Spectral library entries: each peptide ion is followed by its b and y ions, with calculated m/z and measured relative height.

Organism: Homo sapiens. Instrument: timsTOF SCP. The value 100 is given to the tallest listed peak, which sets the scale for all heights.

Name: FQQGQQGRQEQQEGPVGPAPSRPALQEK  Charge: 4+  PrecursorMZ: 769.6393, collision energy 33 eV
276.134: 92% "b2"
276.155: 51% "y2"
404.193: 60% "b3"
461.214: 60% "b4"
465.731: 65% "b8^2+"
589.273: 33% "b5"
594.281: 16% "b10^2+"
597.336: 56% "y11^2+"
625.846: 75% "y12^2+"
658.311: 100% "b11^2+"
675.380: 56% "y13^2+"
717.331: 38% "b6"
722.340: 75% "b12^2+"
723.907: 65% "y14^2+"
752.418: 71% "y15^2+"
774.353: 38% "b7"
786.861: 66% "b13^2+"
816.939: 97% "y16^2+"
880.968: 69% "y17^2+"
913.432: 7% "b16^2+"
928.521: 29% "y8"
944.997: 89% "y18^2+"
1009.519: 80% "y19^2+"
1073.548: 49% "y20^2+"
1187.555: 40% "b10"
1193.664: 41% "y11"

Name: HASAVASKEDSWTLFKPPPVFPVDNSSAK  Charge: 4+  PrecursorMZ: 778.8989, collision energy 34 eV
305.182: 63% "y3"
367.172: 82% "b4"
409.206: 75% "y8^2+"
441.227: 100% "b9^2+"
466.241: 88% "b5"
482.740: 48% "y9^2+"
498.741: 56% "b10^2+"
506.257: 66% "y5"
537.278: 66% "b6"
542.257: 75% "b11^2+"
621.284: 68% "y6"
624.310: 67% "b7"
629.327: 89% "y12^2+"
635.297: 71% "b12^2+"
677.854: 76% "y13^2+"
685.820: 54% "b13^2+"
815.435: 84% "y15^2+"
815.897: 32% "b15^2+"
817.405: 44% "y8"
879.944: 75% "b16^2+"
881.448: 7% "b9"
964.473: 54% "y9"
996.474: 60% "b10"
1059.057: 77% "y19^2+"
1075.057: 56% "b20^2+"
1148.592: 38% "b21^2+"
1160.595: 34% "y11"
1257.647: 38% "y12"
1354.700: 24% "y13"

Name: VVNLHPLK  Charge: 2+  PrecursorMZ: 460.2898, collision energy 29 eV
313.187: 63% "b3"
357.250: 43% "y3"
494.309: 44% "y4"
563.330: 100% "b5"
607.393: 69% "y5"
721.436: 80% "y6"
773.467: 43% "b7"
820.504: 39% "y7"

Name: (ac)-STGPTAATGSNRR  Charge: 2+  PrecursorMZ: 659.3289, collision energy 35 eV
445.263: 96% "y3"
486.219: 92% "b5"
628.294: 59% "b7"
690.364: 100% "y6"
729.341: 97% "b8"
761.401: 84% "y7"
832.438: 41% "y8"
933.486: 29% "y9"

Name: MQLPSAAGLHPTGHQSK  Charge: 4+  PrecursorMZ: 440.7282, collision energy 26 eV
260.106: 72% "b2"
373.190: 46% "b3"
377.696: 57% "y7^2+"
446.225: 86% "y8^2+"
470.243: 55% "b4"
499.262: 62% "y4"
531.278: 60% "y10^2+"
556.284: 25% "y5"
566.797: 100% "y11^2+"
602.811: 74% "b12^2+"
628.312: 76% "b6"
645.831: 54% "y13^2+"
657.331: 34% "y6"
694.357: 36% "y14^2+"
754.384: 68% "y7"
756.371: 51% "b8"
891.443: 79% "y8"
1061.549: 6% "y10"

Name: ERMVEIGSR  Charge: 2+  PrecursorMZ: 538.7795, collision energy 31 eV
286.151: 58% "b2"
319.172: 34% "y3"
417.191: 44% "b3"
432.257: 32% "y4"
516.260: 16% "b4"
561.299: 100% "y5"
645.302: 81% "b5"
660.367: 48% "y6"
758.387: 21% "b6"
791.408: 48% "y7"
815.408: 10% "b7"
902.440: 7% "b8"

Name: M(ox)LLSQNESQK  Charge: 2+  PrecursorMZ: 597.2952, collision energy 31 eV
362.203: 63% "y3"
374.211: 100% "b3"
491.246: 17% "y4"
605.289: 54% "y5"
733.348: 49% "y6"
820.380: 75% "y7"
933.464: 47% "y8"

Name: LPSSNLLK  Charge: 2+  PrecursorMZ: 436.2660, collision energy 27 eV
298.176: 32% "b3"
487.324: 33% "y4"
499.251: 42% "b5"
574.356: 40% "y5"
612.335: 50% "b6"
661.388: 75% "y6"
725.419: 21% "b7"
758.441: 100% "y7"

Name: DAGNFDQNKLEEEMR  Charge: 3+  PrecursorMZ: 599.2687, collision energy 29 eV
306.159: 62% "y2"
403.689: 82% "y6^2+"
435.202: 32% "y3"
467.737: 100% "y7^2+"
505.204: 98% "b5"
524.758: 61% "y8^2+"
564.245: 47% "y4"
588.788: 72% "y9^2+"
646.301: 74% "y10^2+"
693.287: 52% "y5"
719.835: 59% "y11^2+"
776.857: 59% "y12^2+"
805.367: 81% "y13^2+"
806.371: 74% "y6"
840.886: 39% "y14^2+"
934.466: 57% "y7"
990.428: 45% "b9"
1048.509: 67% "y8"

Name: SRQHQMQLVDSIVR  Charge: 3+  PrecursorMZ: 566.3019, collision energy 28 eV
448.711: 81% "b7^2+"
474.303: 61% "y4"
505.253: 100% "b8^2+"
554.788: 69% "b9^2+"
589.330: 75% "y5"
688.399: 40% "y6"
801.483: 44% "y7"
929.541: 37% "y8"
1453.758: 7% "y12"

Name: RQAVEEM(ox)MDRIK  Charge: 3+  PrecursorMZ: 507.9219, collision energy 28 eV
356.204: 91% "b3"
357.182: 93% "b6^2+"
416.298: 73% "y3"
430.700: 14% "b7^2+"
455.272: 76% "b4"
469.725: 65% "y7^2+"
531.325: 92% "y4"
584.315: 60% "b5"
619.299: 100% "y10^2+"
631.784: 83% "b10^2+"
662.365: 49% "y5"
713.358: 85% "b6"
809.401: 46% "y6"

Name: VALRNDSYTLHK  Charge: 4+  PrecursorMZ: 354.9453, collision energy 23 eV
284.172: 78% "y2"
397.256: 68% "y3"
498.303: 65% "y4"
567.301: 100% "b10^2+"
661.367: 92% "y5"
748.399: 45% "y6"
919.463: 10% "b8"
1246.654: 8% "y10"

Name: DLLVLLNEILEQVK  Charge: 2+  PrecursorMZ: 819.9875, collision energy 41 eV
342.202: 100% "b3"
441.271: 94% "b4"
616.366: 76% "y5"
858.493: 74% "y7"
972.536: 13% "y8"

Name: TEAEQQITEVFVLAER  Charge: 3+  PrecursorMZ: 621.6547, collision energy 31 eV
559.236: 8% "b5"
587.351: 100% "y5"
687.294: 28% "b6"
734.420: 42% "y6"
800.378: 67% "b7"
962.531: 26% "y8"